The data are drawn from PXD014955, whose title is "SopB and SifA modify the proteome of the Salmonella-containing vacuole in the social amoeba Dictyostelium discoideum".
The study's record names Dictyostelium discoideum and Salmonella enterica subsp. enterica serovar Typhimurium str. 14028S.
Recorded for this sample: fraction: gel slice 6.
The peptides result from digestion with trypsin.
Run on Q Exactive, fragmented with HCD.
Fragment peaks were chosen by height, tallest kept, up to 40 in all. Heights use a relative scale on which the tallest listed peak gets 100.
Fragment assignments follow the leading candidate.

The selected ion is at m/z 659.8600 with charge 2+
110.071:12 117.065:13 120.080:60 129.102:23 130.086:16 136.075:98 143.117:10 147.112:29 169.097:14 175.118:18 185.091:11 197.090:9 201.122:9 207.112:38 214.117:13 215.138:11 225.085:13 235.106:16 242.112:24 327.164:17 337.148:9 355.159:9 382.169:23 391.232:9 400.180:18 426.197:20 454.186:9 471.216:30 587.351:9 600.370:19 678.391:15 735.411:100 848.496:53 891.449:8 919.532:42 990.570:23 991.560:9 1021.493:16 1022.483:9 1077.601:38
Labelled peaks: {"y(1)": 175.12, "y(6)": 678.39, "y(7)": 735.41, "y(8)": 848.50, "y(9)": 919.53, "y(10)": 990.57, "y(11)": 1077.60, "b(2)": 242.11, "b(4)": 400.18, "b(5)": 471.22, "b(4)-H2O": 382.17, "a(1)": 117.07, "a(2)": 214.12, "internal PS": 185.09, "internal PSAA": 327.16, "F immonium": 120.08}
Putative IDs: {"(+57.02)-SPSAAIGGSVLFR": 0.45, "something unlisted": 0.55}